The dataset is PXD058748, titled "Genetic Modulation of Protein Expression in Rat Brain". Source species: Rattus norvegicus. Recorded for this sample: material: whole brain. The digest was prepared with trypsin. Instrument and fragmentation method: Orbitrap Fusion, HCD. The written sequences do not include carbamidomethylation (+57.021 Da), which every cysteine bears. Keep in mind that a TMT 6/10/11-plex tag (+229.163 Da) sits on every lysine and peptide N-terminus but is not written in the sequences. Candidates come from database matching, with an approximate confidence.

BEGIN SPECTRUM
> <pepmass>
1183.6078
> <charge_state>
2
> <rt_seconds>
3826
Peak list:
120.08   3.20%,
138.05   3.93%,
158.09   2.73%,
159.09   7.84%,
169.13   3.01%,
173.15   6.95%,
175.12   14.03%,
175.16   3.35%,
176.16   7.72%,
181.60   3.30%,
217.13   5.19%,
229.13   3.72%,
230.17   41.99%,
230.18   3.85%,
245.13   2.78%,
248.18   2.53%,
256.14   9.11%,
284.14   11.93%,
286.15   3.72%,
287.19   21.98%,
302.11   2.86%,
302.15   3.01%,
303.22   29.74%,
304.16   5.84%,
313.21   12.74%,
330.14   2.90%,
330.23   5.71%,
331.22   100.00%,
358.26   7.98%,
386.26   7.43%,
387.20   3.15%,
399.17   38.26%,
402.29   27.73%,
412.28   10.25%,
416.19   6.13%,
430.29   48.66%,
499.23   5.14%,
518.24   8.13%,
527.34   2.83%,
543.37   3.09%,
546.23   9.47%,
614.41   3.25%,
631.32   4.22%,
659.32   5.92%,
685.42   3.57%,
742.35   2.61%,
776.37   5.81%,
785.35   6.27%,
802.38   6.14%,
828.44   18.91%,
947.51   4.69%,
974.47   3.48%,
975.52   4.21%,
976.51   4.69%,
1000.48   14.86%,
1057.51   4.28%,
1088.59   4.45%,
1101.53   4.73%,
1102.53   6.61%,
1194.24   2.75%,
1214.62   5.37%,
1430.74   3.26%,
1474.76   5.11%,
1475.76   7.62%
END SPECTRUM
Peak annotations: 175.12: y1 +R | 304.16: y2 +E | 331.22: b1 +T | 430.29: b2 +V | 527.34: b3 +P | 828.44: b5 +WD | 975.52: b6 +F | 1088.59: b7 +L | 158.09: y1-NH3 | 286.15: y2-H2O | 387.20: y3-CH4SO | 802.38: y7-CH4SO | 1000.48: y9-CH4SO | 1101.53: y10-CH4SO | 1214.62: y11-CH4SO | 1474.76: y13-CH4SO | 412.28: b2-H2O | 303.22: a1 | 402.29: a2 | 947.51: a6 | 217.13: internal-PF-CO | 245.13: internal-PF | 256.14: internal-PW-CO | 284.14: internal-PW | 302.11: internal-WD | 302.15: internal-PFG | 399.17: internal-PWD | 416.19: internal-PFGN | 546.23: internal-PWDF | 659.32: internal-PWDFL | 120.08: Imm-F | 159.09: Imm-W | 230.17: tag ion | 1475.76: y13-CH4SO isotope
Best hit: TVPWDFLLTPTPFGNM[Oxidation]ER
Certainty: 90%
Other possibilities: none
Modified residues: oxidation on M16
Molecular formula: C107[13C]4H165N24[15N]O30S
Monoisotopic mass: 2365.1979 Da
Bond coverage: 8 of 17
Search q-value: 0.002
Protein: Transmembrane protein 132B (Tmem132b, A0A0G2K3D9)
Organism: Rattus norvegicus
Residues whose order the peaks leave open: W4-D5, L8-M16